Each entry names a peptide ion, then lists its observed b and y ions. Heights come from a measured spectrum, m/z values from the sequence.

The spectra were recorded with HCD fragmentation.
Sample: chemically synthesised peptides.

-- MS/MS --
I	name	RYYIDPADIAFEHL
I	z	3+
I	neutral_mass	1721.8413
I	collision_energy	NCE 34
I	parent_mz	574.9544
Peak m/z	Height	Ion
132.102	100	y1
269.161	410	y2
298.663	10	b4^2
320.172	30	b2
356.177	20	b5^2
398.203	90	y3
404.703	40	b6^2
483.235	160	b3
545.272	130	y4
596.319	150	b4
616.309	250	y5
711.346	1000	b5
729.393	70	y6
808.399	30	b6
844.420	130	y7
879.436	40	b7
915.457	30	y8
994.463	270	b8
1012.510	20	y9

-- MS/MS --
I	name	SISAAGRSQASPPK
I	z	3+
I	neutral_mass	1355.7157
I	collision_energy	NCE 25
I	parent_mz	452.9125
Peak m/z	Height	Ion
201.123	90	b2
288.155	10	b3
341.218	70	y3
464.254	30	y9^2
499.773	80	y10^2
535.291	80	y11^2
578.807	1000	y12^2

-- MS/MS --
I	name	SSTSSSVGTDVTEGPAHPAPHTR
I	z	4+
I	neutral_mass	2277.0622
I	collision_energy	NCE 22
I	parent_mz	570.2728
Peak m/z	Height	Ion
175.071	77	b2
424.214	179	y12^3
457.237	51	y13^3
492.262	103	y9^2
520.773	385	y10^2
548.269	77	y16^3
581.292	26	y17^3
585.294	436	y11^2
610.303	51	y18^3
635.818	1000	y12^2
639.313	26	y19^3
678.368	77	y6
685.352	179	y13^2
702.007	51	y21^3
742.866	179	y14^2
793.390	51	y15^2
821.900	179	y16^2
909.380	128	b10

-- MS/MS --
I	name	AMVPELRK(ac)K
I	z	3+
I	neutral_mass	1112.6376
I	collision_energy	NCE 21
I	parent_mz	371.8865
Peak m/z	Height	Ion
203.085	150	b2
293.705	30	y4^2
302.153	20	b3
358.227	10	y5^2
406.753	1000	y6^2
456.287	750	y7^2
521.807	120	y8^2
586.404	30	y4
715.446	30	y5
812.499	60	y6

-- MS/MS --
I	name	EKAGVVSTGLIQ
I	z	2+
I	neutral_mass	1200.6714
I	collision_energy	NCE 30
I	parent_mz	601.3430
Peak m/z	Height	Ion
147.076	1000	y1
258.145	40	b2
260.160	390	y2
329.182	20	b3
415.224	30	b9^2
430.266	20	y4
471.766	30	b10^2
485.272	50	b5
528.308	20	b11^2
531.314	20	y5
584.340	70	b6
618.346	40	y6
671.372	20	b7
717.414	20	y7
772.420	20	b8
829.441	140	b9
942.525	420	b10
1055.609	230	b11

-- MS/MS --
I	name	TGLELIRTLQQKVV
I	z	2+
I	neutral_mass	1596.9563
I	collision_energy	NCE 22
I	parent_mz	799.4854
Peak m/z	Height	Ion
272.160	10	b3
345.250	30	y3
401.203	10	b4
473.308	20	y4
514.287	30	b5
601.367	10	y5
627.371	60	b6
691.412	200	b12^2
740.946	1000	b13^2
783.472	20	b7
997.604	40	b9
1125.663	50	b10
1253.721	50	b11

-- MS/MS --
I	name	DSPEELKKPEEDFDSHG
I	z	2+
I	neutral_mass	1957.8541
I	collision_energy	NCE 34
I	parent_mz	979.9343
Peak m/z	Height	Ion
203.066	53	b2
213.098	854	y2
300.130	586	y3
415.157	200	y4
429.162	240	b4
558.204	480	b5
562.226	293	y5
580.746	40	y10^2
644.794	40	y11^2
671.288	187	b6
677.253	133	y6
701.336	53	y12^2
765.857	67	y13^2
772.859	27	b13^2
799.383	27	b7
806.295	133	y7
830.378	40	y14^2
873.889	13	b15^2
878.905	280	y15^2
922.421	160	y16^2
927.478	187	b8
935.338	53	y8
942.418	67	b16^2
1032.391	1000	y9
1160.485	320	y10
1282.616	13	b11
1288.580	147	y11
1397.643	27	b12
1401.664	40	y12

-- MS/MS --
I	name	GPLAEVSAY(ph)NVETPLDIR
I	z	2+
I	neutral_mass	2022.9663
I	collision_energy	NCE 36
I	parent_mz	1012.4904
Peak m/z	Height	Ion
155.081	250	b2
175.119	160	y1
268.166	180	b3
288.203	1000	y2
339.203	100	b4
403.230	60	y3
468.245	90	b5
516.314	10	y4
567.314	20	b6
613.367	300	y5
714.414	270	y6
843.457	150	y7
942.525	70	y8
1056.568	110	y9
1299.598	80	y10
1370.635	80	y11
1457.667	240	y12
1556.736	90	y13